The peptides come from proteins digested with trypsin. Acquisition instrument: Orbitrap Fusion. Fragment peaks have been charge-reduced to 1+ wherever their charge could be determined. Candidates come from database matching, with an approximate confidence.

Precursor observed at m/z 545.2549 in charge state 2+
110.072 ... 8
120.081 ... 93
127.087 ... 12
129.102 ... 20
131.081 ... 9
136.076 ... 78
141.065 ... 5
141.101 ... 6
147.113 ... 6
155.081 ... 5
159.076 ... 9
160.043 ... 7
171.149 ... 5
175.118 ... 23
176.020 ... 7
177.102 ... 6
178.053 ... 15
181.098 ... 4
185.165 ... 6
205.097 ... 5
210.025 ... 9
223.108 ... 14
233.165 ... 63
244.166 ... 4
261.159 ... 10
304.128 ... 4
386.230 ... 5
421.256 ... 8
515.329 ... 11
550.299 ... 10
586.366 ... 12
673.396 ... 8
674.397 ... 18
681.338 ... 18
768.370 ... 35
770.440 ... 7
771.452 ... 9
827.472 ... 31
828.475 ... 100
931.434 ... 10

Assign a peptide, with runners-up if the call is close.
ASYSMEFVR
Chance of being right: 99%

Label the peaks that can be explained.
y1 = 175.118, y3 = 421.256, y4 = 550.299, y5 = 681.338, y6 = 768.370, y7 = 931.434, b2 = 159.076, b2-H2O = 141.065, b3-H2O = 304.128, a2 = 131.081, imm(F) = 120.081, imm(Y) = 136.076